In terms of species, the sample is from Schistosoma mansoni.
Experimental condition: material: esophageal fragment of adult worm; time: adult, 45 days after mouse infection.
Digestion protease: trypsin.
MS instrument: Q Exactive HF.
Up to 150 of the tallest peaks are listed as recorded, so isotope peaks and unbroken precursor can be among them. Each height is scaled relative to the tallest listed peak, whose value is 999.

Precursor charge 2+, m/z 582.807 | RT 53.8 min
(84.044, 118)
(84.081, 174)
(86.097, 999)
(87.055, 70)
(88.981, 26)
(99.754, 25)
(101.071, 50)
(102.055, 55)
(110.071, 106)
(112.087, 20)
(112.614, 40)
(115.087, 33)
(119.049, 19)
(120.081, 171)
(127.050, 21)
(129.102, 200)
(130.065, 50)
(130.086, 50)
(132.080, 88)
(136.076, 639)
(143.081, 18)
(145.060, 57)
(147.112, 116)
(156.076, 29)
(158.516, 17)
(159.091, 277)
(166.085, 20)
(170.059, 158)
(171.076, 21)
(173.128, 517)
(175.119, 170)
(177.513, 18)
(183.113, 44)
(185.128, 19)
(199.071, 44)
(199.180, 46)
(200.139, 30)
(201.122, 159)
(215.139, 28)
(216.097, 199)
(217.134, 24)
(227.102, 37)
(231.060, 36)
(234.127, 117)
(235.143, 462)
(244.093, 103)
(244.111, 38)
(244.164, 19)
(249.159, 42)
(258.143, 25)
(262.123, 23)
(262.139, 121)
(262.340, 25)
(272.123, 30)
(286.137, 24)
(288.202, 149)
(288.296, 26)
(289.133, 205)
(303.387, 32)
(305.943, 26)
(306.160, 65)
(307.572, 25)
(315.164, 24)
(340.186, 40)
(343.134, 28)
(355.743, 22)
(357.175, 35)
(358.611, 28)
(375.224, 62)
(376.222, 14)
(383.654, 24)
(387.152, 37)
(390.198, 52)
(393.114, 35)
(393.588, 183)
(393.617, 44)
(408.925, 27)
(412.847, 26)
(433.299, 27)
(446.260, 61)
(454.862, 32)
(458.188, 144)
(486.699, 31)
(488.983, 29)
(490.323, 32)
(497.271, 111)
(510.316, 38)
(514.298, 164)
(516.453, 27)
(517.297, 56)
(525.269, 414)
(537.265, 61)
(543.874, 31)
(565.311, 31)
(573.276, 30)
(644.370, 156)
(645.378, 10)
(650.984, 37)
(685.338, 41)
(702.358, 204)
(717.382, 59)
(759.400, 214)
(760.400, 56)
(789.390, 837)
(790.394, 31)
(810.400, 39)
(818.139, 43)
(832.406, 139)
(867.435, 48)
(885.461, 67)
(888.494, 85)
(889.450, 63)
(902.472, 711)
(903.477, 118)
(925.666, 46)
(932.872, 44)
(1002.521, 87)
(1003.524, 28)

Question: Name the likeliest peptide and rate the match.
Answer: VYLSGMPELR, 0.99

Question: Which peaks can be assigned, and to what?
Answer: 84.044 is immonium E-H2O, 86.097 is immonium L/I, 102.055 is immonium E, 112.087 is immonium R-NH3, 127.050 is int. SG-H2O, 136.076 is immonium Y, 145.060 is int. SG, 173.128 is int. LS-CO, 175.119 is y1, 183.113 is int. LS-H2O, 201.122 is int. LS, 227.102 is int. PE, 235.143 is a2, 258.143 is int. LSG, 288.202 is y2, 340.186 is int. PEL, 376.222 is b3, 497.271 is y4-NH3, 514.298 is y4, 685.338 is y6-NH3, 702.358 is y6, 789.390 is y7, 790.394 is y7 M+1, 902.472 is y8, 903.477 is y8 M+1
Probable second peptide in the scan: WFDAEAAIDK [z=2] - 147.112 is y1, 262.139 is y2, 375.224 is y3, 446.260 is y4, 517.297 is y5, 832.406 is y8